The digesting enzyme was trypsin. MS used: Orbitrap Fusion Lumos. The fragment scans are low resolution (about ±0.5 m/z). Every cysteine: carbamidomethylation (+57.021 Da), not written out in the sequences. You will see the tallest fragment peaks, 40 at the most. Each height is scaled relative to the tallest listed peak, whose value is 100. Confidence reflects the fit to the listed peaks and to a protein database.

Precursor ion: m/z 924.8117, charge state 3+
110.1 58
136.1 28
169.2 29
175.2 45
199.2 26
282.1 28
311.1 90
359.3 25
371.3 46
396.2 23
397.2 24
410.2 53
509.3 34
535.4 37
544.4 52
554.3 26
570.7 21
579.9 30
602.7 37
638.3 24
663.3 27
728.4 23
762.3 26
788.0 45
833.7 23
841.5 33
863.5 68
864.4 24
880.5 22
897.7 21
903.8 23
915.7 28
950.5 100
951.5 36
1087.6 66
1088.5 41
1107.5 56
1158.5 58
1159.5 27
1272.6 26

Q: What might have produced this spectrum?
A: (-17.03)-QAQVVM(+15.99)HDQAPALIIAHSTVYEPVR, very strong, 99%

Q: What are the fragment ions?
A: 950.5 (y8+), 311.1 (b3+), 863.5 (y7+), 1087.6 (y9+), 1158.5 (y10+), 110.1 (imm(H)), 1107.5 (b10+), 410.2 (b4+), 544.4 (y9++), 371.3 (y3+), 175.2 (y1+), 1088.5 (y9+ M+1), 951.5 (y8+ M+1), 509.3 (b5+), 579.9 (y16+++ or y10++), 136.1 (imm(Y)), 663.3 (y5+), 1159.5 (y10+ M+1), 762.3 (y6+), 554.3 (b10++), 397.2 (b7++), 864.4 (y7+ M+1), 638.3 (b12++ or b6-H2O+), 833.7 (y15++), 880.5 (a8+)

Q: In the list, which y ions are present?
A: y1, y3, y5, y6, y7, y8, y9, y10 and y15.

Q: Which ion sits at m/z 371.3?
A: The peak at m/z 371.3 comes from y3+, that is, the last 3 residues (PVR), charge 1+.

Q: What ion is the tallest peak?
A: The identity of the m/z 950.5 peak is y8+: the last 8 residues (STVYEPVR), charge 1+.

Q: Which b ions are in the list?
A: b3, b4, b5, b7 and b10.